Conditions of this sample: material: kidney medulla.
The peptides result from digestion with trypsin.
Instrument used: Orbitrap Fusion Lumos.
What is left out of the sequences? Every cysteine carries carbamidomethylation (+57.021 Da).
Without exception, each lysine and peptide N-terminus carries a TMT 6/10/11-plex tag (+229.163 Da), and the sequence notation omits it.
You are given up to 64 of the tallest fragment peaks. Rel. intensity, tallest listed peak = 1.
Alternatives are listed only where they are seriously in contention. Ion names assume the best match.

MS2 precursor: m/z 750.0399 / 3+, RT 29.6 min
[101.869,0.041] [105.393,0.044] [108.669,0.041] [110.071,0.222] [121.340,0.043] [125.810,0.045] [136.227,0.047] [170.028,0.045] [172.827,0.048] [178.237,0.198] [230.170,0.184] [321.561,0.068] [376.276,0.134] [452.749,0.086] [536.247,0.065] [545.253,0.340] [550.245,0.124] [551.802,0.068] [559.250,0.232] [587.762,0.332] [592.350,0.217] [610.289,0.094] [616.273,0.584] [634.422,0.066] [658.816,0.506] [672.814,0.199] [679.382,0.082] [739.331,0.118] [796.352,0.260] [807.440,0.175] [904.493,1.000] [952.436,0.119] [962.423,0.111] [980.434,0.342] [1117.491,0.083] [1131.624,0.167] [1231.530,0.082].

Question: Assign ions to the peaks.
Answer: 376.276 [y1 +K]; 592.350 [y3 +SE]; 679.382 [y4 +S]; 807.440 [y6 +GA]; 904.493 [y7 +P]; 452.749 [y7 2+]; 1131.624 [y10 +GGL]; 610.289 [b3 +YGC]; 739.331 [b4 +E]; 796.352 [b5 +G]; 980.434 [b7 +PS]; 1117.491 [b8 +H]; 559.250 [b8 2+]; 587.762 [b9 2+ +G]; 1231.530 [b10 +G]; 616.273 [b10 2+]; 672.814 [b11 2+ +L]; 962.423 [b7-H2O]; 550.245 [b8-H2O 2+]; 952.436 [a7]; 110.071 [imm(H)]; 230.170 [tag ion]

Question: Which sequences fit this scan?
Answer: YGCEGPSHGGLPGASSEK
Confidence: 0.99

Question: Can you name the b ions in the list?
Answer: b3, b4, b5, b7, b8, b9, b10 and b11.